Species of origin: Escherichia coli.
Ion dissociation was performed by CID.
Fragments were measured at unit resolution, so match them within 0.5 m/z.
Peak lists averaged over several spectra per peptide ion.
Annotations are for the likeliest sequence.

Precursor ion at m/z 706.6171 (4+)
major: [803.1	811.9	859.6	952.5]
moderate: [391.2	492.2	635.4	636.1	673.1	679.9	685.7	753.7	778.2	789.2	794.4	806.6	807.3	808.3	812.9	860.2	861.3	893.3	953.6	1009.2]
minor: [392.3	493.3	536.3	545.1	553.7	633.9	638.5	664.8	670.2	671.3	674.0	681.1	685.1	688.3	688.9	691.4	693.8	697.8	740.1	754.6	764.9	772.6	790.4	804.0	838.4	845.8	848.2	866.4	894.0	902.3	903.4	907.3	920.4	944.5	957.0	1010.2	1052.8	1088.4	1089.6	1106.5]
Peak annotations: y3 +PFK at 391.2, y7 at 807.3, y8 +L at 920.4, y9 +W at 1106.5, y9(2+) at 553.7, b13(2+) at 688.9, b14(2+) +E at 753.7, b15(2+) +V at 803.1, b16(2+) +L at 859.6, b17(2+) +W at 952.5, b17(3+) at 635.4, b18(2+) +L at 1009.2, b18(3+) at 673.1, b22(3+) at 811.9, b13-H2O(2+) at 679.9, y4 or b5 at 492.2, y20(3+) or b21(3+) at 778.2, y13(2+) or y7-H2O at 789.2, y3 isotope at 392.3, y7 isotope at 808.3
Match: GAHLLSWKPAGEEEVLWLSNNTPFK
Match confidence: secure, 99%
Formula: C131H195N33O37; Share of listed intensity explained: 61%